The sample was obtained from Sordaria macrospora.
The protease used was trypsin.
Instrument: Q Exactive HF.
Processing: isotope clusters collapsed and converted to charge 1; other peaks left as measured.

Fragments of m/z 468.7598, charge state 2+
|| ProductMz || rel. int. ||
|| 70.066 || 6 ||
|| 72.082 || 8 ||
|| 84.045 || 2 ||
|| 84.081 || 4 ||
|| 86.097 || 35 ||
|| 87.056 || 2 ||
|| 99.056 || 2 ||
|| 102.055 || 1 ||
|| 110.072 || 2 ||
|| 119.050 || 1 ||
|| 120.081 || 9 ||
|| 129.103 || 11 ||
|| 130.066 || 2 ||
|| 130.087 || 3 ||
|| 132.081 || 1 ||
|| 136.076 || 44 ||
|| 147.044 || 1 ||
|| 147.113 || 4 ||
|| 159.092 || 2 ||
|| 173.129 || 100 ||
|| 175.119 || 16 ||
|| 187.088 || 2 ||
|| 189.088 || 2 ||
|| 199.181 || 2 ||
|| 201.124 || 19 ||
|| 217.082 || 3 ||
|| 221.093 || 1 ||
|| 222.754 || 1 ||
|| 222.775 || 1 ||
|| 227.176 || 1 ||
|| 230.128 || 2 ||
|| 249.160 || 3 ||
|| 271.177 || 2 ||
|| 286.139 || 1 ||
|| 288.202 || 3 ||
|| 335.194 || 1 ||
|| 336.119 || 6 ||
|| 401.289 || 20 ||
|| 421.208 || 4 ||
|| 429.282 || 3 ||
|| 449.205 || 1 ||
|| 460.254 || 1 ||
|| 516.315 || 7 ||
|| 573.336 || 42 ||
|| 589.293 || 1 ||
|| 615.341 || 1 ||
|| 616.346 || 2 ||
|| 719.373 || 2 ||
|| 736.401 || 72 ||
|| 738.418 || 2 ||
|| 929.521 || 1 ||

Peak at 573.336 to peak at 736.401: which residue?
Between the peaks lies a gap of 163.065, matching tyrosine (Y), for which the residue mass is 163.063.

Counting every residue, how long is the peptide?
The peptide is 8 residues long.

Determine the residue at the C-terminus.
Arginine, R.

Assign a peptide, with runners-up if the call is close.
* SLYGDIIR	0.99

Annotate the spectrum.
| m/z | ion |
|---|---|
| 86.097 | imm. L/I |
| 136.076 | imm. Y |
| 173.129 | a2 |
| 175.119 | y1 |
| 199.181 | II-CO internal |
| 201.124 | b2 |
| 221.093 | YG internal |
| 227.176 | II internal |
| 271.177 | y2-NH3 |
| 286.139 | GDI internal |
| 288.202 | y2 |
| 336.119 | YGD internal |
| 401.289 | y3 |
| 421.208 | b4 |
| 449.205 | LYGD internal |
| 460.254 | precursor-NH3 2+ |
| 516.315 | y4 |
| 573.336 | y5 |
| 719.373 | y6-NH3 |
| 736.401 | y6 |

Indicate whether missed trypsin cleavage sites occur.
Zero.